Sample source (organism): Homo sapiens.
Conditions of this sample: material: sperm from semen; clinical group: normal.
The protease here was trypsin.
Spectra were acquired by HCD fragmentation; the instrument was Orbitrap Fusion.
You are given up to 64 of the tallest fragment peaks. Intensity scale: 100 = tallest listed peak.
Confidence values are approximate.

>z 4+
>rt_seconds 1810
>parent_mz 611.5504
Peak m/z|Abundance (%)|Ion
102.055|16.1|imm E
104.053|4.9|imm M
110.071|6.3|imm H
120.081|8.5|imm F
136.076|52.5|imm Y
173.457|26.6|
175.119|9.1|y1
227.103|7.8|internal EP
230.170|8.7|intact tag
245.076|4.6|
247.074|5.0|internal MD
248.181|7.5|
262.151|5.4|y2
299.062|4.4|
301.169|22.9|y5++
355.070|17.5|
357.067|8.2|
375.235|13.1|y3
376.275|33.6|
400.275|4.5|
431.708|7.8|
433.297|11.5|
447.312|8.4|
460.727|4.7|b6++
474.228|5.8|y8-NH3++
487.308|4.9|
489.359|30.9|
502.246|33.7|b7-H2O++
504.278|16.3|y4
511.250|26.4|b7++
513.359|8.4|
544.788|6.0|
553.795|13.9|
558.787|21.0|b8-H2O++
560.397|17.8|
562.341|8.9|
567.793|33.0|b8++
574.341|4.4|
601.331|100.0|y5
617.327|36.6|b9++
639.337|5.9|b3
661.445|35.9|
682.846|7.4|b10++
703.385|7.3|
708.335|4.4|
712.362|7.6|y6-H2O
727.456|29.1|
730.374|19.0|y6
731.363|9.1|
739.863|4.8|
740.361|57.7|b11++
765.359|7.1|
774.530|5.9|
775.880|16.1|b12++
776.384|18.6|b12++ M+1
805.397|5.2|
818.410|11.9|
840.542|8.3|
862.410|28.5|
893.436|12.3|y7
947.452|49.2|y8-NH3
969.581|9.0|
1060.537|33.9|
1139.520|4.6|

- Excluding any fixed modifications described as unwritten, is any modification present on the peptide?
  Yes. Present: a TMT 6/10/11-plex tag on the N-terminus.

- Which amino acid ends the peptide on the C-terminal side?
  Arginine [R].

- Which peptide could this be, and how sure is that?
  (+229.16)-FFDHSGTLVMDAYEPEISR
Estimated confidence: high

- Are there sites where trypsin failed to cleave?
  No.